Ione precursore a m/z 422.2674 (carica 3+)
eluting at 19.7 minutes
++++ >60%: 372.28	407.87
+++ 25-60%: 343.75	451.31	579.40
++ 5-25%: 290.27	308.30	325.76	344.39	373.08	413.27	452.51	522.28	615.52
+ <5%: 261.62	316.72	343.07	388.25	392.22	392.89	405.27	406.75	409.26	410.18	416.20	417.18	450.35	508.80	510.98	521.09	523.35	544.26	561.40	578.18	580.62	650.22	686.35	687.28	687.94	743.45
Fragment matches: 261.62 -> y2^2, 290.27 -> y3^2, 308.30 -> b4^2, 325.76 -> y4^2, 343.75 -> b5^2, 372.28 -> b6^2, 407.87 -> b7^2, 451.31 -> y1, 522.28 -> y2, 523.35 -> y2 iso1, 544.26 -> b3, 579.40 -> y3, 615.52 -> b4, 686.35 -> b5, 687.28 -> b5 iso1
Match: (+304.21)-PAAAAGAK(+304.21) [confident]
Precursor error: +0.6 ppm; Bonds covered: 5 of 7; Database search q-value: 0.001; Precursor neutral mass: 1263.780 Da; Order not fixed by the main ion series: P1-A3

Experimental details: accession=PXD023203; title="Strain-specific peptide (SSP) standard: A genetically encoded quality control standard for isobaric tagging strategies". Species of origin: Mus musculus. Conditions of this sample: material: liver; mixed channels: liver from 8 mouse strains (129S1/SvImJ, A/J, C57BL/6J, CAST/EiJ, NOD/ShiLtJ, NZO/HlLtJ, PWK/PhJ, WSB/EiJ). Cleavage enzyme: trypsin. Instrument: Orbitrap Eclipse; fragmentation: CID. MS2 resolution: low (0.5 m/z tolerance).